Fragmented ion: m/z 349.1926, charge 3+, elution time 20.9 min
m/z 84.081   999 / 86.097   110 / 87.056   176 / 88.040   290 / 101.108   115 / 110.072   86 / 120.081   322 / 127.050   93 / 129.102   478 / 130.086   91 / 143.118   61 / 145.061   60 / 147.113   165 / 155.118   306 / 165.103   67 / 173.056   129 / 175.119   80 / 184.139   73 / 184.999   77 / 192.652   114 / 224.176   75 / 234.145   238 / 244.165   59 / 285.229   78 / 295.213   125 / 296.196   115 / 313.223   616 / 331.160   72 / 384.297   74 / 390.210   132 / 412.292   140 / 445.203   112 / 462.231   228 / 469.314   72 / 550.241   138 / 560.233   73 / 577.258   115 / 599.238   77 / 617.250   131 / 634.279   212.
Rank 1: KLAVGDNNSK
Posterior probability: 99%
Theoretical neutral mass: 1044.5564 Da
Precursor error: -0.4 ppm
Share of listed intensity explained: 75%
Bonds covered: 6 of 9
Protein: Ras GTPase-activating-like protein IQGAP1 (IQGAP1, P46940)
Protein's organism: Homo sapiens
Observed mass: 1044.556 Da
Order taken from the database: K1-A3
Peak assignments: 84.081 is K-NH3 immonium; 86.097 is L/I immonium; 87.056 is N immonium; 88.040 is D immonium; 101.108 is a1; 129.102 is y1-H2O; 130.086 is y1-NH3; 145.061 is int(GD-CO); 147.113 is y1; 173.056 is int(GD); 224.176 is b2-H2O; 234.145 is y2; 285.229 is a3; 295.213 is b3-H2O; 296.196 is b3-NH3; 313.223 is b3; 331.160 is y3-NH3; 384.297 is a4; 412.292 is b4; 445.203 is y4-NH3; 462.231 is y4; 469.314 is b5; 560.233 is y5-NH3; 577.258 is y5; 617.250 is y6-NH3; 634.279 is y6

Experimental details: The sample was sourced from Homo sapiens. Sample details: material: high-grade serous ovarian tumour tissue; clinical group: high-grade serous ovarian cancer. The peptides result from digestion with trypsin. The experiment used HCD for fragmentation.